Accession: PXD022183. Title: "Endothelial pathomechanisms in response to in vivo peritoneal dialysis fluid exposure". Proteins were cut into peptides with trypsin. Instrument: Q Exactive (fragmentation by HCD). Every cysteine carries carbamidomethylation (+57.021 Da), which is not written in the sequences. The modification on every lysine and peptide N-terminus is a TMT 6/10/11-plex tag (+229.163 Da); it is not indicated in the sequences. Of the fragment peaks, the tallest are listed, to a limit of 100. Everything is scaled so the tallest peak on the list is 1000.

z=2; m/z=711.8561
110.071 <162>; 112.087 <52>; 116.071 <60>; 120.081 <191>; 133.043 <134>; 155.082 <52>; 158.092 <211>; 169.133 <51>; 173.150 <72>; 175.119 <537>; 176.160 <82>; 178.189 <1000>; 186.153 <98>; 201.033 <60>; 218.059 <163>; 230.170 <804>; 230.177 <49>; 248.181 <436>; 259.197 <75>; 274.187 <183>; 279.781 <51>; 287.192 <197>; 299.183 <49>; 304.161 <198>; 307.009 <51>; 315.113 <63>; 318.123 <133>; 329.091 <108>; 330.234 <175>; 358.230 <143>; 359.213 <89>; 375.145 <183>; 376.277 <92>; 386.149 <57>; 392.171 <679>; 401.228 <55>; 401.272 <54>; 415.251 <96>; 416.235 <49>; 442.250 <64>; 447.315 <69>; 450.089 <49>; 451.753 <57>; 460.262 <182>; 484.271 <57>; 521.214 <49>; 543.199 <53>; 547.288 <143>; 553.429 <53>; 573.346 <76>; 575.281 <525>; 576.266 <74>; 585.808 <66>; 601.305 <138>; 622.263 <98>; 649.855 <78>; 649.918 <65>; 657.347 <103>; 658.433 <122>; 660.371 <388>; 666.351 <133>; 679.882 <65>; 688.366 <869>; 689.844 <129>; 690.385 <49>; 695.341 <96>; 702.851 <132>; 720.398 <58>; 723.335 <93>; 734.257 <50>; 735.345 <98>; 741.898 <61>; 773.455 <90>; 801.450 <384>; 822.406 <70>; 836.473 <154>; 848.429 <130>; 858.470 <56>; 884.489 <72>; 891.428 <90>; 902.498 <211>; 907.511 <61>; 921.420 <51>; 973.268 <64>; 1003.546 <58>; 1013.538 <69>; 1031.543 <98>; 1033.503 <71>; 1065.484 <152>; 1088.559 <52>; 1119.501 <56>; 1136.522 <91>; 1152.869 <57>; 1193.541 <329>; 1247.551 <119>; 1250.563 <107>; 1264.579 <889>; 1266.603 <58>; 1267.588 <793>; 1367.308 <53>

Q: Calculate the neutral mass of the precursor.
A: By the relation M = (m/z − 1.00728) × 2, M is 1421.698 Da.

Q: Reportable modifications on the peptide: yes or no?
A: The answer is no.

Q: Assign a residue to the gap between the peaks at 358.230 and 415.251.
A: The interval measures 57.021 and matches glycine (G), residue mass 57.021.

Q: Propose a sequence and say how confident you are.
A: GAGCLITEGCR [high]

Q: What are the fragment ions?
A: 112.087 = imm. R-NH3, 133.043 = imm. C(cam), 158.092 = y1-NH3, 175.119 = y1, 230.170 = intact tag, 259.197 = a1, 287.192 = b1, 318.123 = y2-NH3, 330.234 = a2, 358.230 = b2, 375.145 = y3-NH3, 392.171 = y3, 415.251 = b3, 521.214 = y4, 547.288 = a4, 575.281 = b4, 622.263 = y5, 660.371 = a5, 688.366 = b5, 702.851 = precursor-H2O^2+, 735.345 = y6, 773.455 = a6, 801.450 = b6, 848.429 = y7, 884.489 = b7-H2O, 902.498 = b7, 1003.546 = a8, 1013.538 = b8-H2O, 1031.543 = b8, 1065.484 = y9, 1088.559 = b9, 1119.501 = y10-NH3, 1136.522 = y10

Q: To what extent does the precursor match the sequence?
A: The calculated m/z equals 711.8552; accordingly, the error equals +1.3 ppm.

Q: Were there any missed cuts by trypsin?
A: Zero missed sites.